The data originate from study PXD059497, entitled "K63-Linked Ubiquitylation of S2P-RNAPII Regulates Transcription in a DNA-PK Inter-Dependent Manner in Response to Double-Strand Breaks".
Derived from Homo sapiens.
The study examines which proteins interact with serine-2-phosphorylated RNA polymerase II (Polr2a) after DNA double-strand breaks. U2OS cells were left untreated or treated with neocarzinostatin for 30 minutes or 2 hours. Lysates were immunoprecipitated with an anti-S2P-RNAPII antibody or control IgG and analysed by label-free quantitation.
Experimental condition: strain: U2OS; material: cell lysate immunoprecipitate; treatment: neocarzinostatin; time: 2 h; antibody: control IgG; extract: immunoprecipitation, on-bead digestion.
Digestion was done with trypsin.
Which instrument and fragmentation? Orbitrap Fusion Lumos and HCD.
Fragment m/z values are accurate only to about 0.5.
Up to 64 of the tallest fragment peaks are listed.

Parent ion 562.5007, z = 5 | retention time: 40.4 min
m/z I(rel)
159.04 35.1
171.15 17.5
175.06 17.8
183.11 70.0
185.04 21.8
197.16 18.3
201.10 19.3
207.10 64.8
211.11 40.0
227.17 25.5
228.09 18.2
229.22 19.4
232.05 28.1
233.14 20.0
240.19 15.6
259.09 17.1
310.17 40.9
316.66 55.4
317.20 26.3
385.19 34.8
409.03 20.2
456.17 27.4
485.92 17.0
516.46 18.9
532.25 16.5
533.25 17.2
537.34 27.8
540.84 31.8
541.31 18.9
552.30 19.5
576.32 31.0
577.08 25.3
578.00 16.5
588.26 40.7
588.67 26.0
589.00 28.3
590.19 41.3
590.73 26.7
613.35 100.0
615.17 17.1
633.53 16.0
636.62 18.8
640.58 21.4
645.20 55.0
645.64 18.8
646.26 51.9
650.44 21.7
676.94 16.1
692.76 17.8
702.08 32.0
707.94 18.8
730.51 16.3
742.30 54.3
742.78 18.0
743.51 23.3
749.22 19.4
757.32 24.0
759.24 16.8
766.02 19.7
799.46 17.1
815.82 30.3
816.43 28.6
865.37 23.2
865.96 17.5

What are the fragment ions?
175.06 y1+ +R
232.05 y2+ +G
316.66 y5++ +DRE
588.26 y9++
702.08 y11++ +LN
766.02 y12++ +Q
815.82 y13++ +V
385.19 b3+ +RLD
613.35 b5+ +ID
742.30 b6+ +E
540.84 b9++ +KPL
590.19 b10++ +V
159.04 imm W

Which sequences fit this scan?
RLDIDEKPLVVQLNWNKDDREGR
Confidence: 0.99
Next best: none

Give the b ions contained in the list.
b3, b5, b6, b9 and b10.

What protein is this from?
Afadin (AFDN, P55196), residues 103 to 125.

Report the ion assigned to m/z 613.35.
m/z 613.35 is identified as b5+, representing the first 5 residues (RLDID), charge 1+.

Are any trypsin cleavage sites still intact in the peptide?
The sequence shows 3: after R1, K17 and R20.